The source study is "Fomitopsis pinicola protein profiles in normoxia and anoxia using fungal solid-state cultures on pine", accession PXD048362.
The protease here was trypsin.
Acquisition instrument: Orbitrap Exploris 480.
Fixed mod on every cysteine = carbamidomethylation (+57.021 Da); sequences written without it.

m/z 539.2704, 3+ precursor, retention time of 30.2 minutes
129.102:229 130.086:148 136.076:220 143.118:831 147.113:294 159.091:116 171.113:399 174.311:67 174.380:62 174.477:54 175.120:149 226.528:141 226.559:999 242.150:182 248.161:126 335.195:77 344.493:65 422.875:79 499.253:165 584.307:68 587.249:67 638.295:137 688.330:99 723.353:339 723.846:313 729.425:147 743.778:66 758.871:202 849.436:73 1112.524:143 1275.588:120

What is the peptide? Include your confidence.
- VAAVYDDRVEYSTK 99%

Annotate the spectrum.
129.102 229 y1-H2O
130.086 148 y1-NH3
136.076 220 immonium Y
143.118 831 a2
147.113 294 y1
159.091 116 ?
171.113 399 b2
174.311 67 ?
174.380 62 ?
174.477 54 ?
175.120 149 ?
226.528 141 ?
226.559 999 ?
242.150 182 b3
248.161 126 y2
335.195 77 y3
344.493 65 ?
422.875 79 ?
499.253 165 y8^2
584.307 68 ?
587.249 67 ?
638.295 137 y10^2
688.330 99 ?
723.353 339 y12^2
723.846 313 ?
729.425 147 ?
743.778 66 ?
758.871 202 y13^2
849.436 73 ?
1112.524 143 y9
1275.588 120 y10

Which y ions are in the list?
y1, y2, y3, y8, y9, y10, y12 and y13.